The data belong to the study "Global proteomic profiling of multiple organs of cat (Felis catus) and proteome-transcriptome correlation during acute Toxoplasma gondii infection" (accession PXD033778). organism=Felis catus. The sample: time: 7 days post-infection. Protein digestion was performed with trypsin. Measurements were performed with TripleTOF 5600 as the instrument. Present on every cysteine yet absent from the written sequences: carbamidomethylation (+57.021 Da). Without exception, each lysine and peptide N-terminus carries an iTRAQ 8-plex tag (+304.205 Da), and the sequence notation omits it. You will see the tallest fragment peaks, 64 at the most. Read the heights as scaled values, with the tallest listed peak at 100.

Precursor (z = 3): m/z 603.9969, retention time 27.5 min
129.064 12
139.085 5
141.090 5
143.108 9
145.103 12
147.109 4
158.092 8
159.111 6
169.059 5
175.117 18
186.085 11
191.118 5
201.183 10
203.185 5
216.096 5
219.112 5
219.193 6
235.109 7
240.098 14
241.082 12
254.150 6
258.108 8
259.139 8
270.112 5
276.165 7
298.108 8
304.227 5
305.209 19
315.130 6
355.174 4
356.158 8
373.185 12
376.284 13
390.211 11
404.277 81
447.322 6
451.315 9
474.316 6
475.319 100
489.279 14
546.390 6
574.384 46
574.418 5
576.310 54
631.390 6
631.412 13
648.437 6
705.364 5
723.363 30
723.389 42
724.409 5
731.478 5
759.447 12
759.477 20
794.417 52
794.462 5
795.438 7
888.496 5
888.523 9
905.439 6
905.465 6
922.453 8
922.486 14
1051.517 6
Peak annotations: 475.32 is b2, 404.28 is b1, 576.31 is y5, 794.42 is y7, 574.38 is b3, 723.39 is y6, 759.48 is b5, 175.12 is y1, 922.49 is y8, 489.28 is y4, 240.10 is int. QE-H2O, 376.28 is a1, 631.41 is b4, 373.19 is y3-NH3, 390.21 is y3, 259.14 is y2-NH3, 258.11 is int. QE, 158.09 is y1-NH3, 276.17 is y2, 235.11 is int. FS, 315.13 is int. GQE, 905.44 is y8-NH3, 546.39 is a3, 447.32 is a2, 1051.52 is y9, 705.36 is y6-H2O, 191.12 is int. AF-CO, 216.10 is int. NT, 888.50 is b6, 219.11 is int. AF
Matches:
#1 VAVGQEQAFSVNTR [firm, 99%]
PTMs: only the fixed ones
Formula: C71[13C]7H128N23[15N]O25
Theoretical neutral mass: 1808.9688 Da
Error: +0.1 ppm
Explained intensity: 68%
Cleavages seen: 13 of 13
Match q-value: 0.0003
Protein: Calponin-homology (CH) domain-containing protein (FLNC, A0ABI7X0H7)
Residues: 1000-1013